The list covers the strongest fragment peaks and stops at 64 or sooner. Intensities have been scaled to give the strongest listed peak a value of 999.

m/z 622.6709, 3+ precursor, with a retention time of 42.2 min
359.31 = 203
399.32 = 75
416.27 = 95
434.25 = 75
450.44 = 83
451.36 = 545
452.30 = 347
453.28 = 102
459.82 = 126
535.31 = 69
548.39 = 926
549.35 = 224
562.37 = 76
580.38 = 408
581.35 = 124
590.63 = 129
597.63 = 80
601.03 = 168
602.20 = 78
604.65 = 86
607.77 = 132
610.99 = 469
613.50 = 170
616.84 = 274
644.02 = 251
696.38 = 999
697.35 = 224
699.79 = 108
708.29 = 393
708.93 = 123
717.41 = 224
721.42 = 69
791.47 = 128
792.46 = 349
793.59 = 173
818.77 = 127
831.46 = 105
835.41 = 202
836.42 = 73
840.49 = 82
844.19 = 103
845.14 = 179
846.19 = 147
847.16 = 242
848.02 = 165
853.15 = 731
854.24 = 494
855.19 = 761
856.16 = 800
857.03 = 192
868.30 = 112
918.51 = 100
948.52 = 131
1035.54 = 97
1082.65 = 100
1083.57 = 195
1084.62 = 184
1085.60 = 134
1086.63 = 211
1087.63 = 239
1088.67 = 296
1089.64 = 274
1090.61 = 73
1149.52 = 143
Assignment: [TMTpro]-ETWNLSNHEK[TMTpro]
Certainty: firm, 99%
Modifications: a TMTpro tag on the N-terminus and a TMTpro tag on K10
Molecular formula: C70[13C]14H130N18[15N]4O25
Calculated mass: 1864.9929 Da
Mass error: -1.1 ppm
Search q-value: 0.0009
From protein: Aryl-hydrocarbon-interacting protein-like 1 (AIPL1, Q9NZN9)
What each peak is:
359.31 = 203 (y3++)
399.32 = 75 (?)
416.27 = 95 (y4++)
434.25 = 75 (b1)
450.44 = 83 (?)
451.36 = 545 (y1)
452.30 = 347 (?)
453.28 = 102 (?)
459.82 = 126 (y5++)
535.31 = 69 (b2)
548.39 = 926 (?)
549.35 = 224 (?)
562.37 = 76 (y2-H2O)
580.38 = 408 (y2)
581.35 = 124 (y2 isotope)
590.63 = 129 (?)
597.63 = 80 (?)
601.03 = 168 (?)
602.20 = 78 (?)
604.65 = 86 (?)
607.77 = 132 (?)
610.99 = 469 (?)
613.50 = 170 (?)
616.84 = 274 (parent-H2O+++)
644.02 = 251 (b8++)
696.38 = 999 (?)
697.35 = 224 (?)
699.79 = 108 (?)
708.29 = 393 (b9++)
708.93 = 123 (?)
717.41 = 224 (y3)
721.42 = 69 (b3)
791.47 = 128 (?)
792.46 = 349 (?)
793.59 = 173 (?)
818.77 = 127 (?)
831.46 = 105 (y4)
835.41 = 202 (b4)
836.42 = 73 (b4 isotope)
840.49 = 82 (?)
844.19 = 103 (?)
845.14 = 179 (?)
846.19 = 147 (?)
847.16 = 242 (?)
848.02 = 165 (?)
853.15 = 731 (?)
854.24 = 494 (?)
855.19 = 761 (?)
856.16 = 800 (?)
857.03 = 192 (?)
868.30 = 112 (?)
918.51 = 100 (y5)
948.52 = 131 (b5)
1035.54 = 97 (b6)
1082.65 = 100 (?)
1083.57 = 195 (?)
1084.62 = 184 (?)
1085.60 = 134 (?)
1086.63 = 211 (?)
1087.63 = 239 (?)
1088.67 = 296 (?)
1089.64 = 274 (?)
1090.61 = 73 (?)
1149.52 = 143 (b7)

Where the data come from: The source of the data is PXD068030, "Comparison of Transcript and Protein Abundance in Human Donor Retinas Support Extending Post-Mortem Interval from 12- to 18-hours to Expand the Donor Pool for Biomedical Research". The sample was taken from Homo sapiens. Recorded for this sample: material: retina (macular punch inferior to fovea); mixed in multiplex: post-mortem interval 12 h and 18 h, 7 donors; fraction: high pH fraction 26% acetonitrile. Digestion enzyme: trypsin. Data were collected with CID fragmentation on Orbitrap Eclipse. The fragment scans are low resolution (about ±0.5 m/z).